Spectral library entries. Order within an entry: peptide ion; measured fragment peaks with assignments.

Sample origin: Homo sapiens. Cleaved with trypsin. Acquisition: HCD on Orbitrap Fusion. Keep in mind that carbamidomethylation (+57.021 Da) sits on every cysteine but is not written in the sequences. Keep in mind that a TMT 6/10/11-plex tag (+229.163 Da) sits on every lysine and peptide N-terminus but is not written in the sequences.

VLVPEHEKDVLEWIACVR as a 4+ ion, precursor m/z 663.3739
  502.628	10000 b9^3
  541.389	7222 b3
  442.321	4851 b2
  505.253	4565 y4
  767.483	3438 b5
  804.416	3396 y6
  618.336	3179 y5
  159.091	2771 imm W
  933.461	2529 y7
  230.169	2350 intact tag
  526.319	2139
  535.651	1793 b10^3
  1046.541	1761 y8
  175.118	1709 y1
  329.237	1642 b1
  370.200	1511
  616.357	1365 b12^3
  753.939	1207 b9^2 iso1
  753.440	1201 b9^2
  873.970	1170 y12^2
  452.776	1135 b6^2
  483.247	1114
  602.333	1058 internal EKD
  464.287	1033 b8^3
  924.034	972 b12^2
  517.297	941 b7^2
  573.345	889 b11^3
  809.454	843 y11^2
  496.625	803
  943.012	766
  434.215	734 y3
  965.476	664
  1145.613	652 y9
  473.292	646 internal KD
  301.241	619 a1
  453.283	593
  802.978	589 b10^2
  226.255	579
  739.390	534 internal HEKD
  942.500	528 y13^2
  232.074	526 internal AC
  405.734	510
  859.519	507 b11^2
  227.102	502 internal PE
  513.391	482 a3
  488.227	481 y4-17
  226.288	478
  272.174	466
  502.295	465
  267.108	432 internal EH
  257.161	432 y2-17
  438.777	431
  425.727	417
  1055.555	403 y15^2
  417.191	397 y3-17
  803.466	392
  1260.643	380 y10
  170.059	361
  814.482	347
  518.784	343
  133.043	338 imm C(cam)
  915.444	332 y7-18
  211.108	328
  199.107	322 internal PE-28
ID confidence: 99%

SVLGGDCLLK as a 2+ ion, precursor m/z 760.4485
  230.170	10000 intact tag
  376.274	3925 y1
  317.201	3035 b1
  646.411	2937
  416.270	2934 b2
  343.253	2820
  490.319	2438
  1365.768	2413
  991.545	2223 y7
  732.462	2140
  948.489	1982
  758.424	1839 b6
  1364.773	1801
  1362.768	1782
  248.180	1779
  1361.761	1762
  388.276	1732 a2
  489.359	1698 y2
  529.353	1678 b3
  918.455	1671 b7
  589.390	1592
  762.477	1569 y4
  359.191	1414
  1104.623	1385 y8
  738.428	1378
  715.435	1367
  315.257	1195
  1031.537	1178 b8
  175.119	1113
  136.075	1103
  947.486	1080
  173.149	982
  289.207	830 a1
  1144.627	799 b9
  1290.724	793
  329.237	744
  120.080	743
  226.260	731
  949.481	678
  186.152	658
  586.381	644 b4
  301.242	635
  557.349	599
  631.377	585
  802.458	581
  280.167	567
  890.462	562 a7
  602.443	556 y3
  561.396	539
  1003.545	526 a8
  188.160	526
  442.321	519
  1203.688	515 y9
  462.329	510
  934.519	504 y6
  197.092	494
  731.412	489
  492.302	484
  175.156	471
  1047.561	467
  860.487	434
  229.119	423
  788.445	423
  702.412	417
ID confidence: 99%